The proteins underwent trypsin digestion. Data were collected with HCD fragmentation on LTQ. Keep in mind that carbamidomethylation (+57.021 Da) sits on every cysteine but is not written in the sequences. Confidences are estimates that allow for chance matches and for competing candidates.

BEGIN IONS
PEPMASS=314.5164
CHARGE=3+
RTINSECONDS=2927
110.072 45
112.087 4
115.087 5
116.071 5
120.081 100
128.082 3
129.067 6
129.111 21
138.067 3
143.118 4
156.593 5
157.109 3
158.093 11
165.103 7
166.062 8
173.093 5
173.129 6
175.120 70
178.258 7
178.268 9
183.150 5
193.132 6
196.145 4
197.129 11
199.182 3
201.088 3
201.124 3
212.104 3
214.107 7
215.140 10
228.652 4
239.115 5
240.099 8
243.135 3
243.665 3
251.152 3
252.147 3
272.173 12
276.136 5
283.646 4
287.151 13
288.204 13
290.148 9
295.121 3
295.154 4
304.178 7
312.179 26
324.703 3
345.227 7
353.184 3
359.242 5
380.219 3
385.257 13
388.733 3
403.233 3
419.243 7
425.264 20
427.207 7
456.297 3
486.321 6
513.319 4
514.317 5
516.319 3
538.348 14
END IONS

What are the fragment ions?
110.072 -> H immonium, 112.087 -> R-NH3 immonium, 120.081 -> F immonium, 156.593 -> y(2)++, 157.109 -> y(1)-H2O+, 158.093 -> y(1)-NH3+, 175.120 -> y(1)+, 251.152 -> LH internal, 276.136 -> b(2)+, 295.154 -> y(2)-NH3+, 312.179 -> y(2)+, 425.264 -> y(3)+, 538.348 -> y(4)+

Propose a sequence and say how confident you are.
1. FQQLLHR | 0.98

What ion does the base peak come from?
m/z 120.081: F immonium, the immonium ion of phenylalanine.

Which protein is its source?
Hypothetical conserved protein (RHE_CH02649, Q2K6W6), residues 66 to 72.

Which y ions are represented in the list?
y1, y2, y3 and y4.

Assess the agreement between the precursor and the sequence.
Calc. m/z 314.5154, error +3.3 ppm.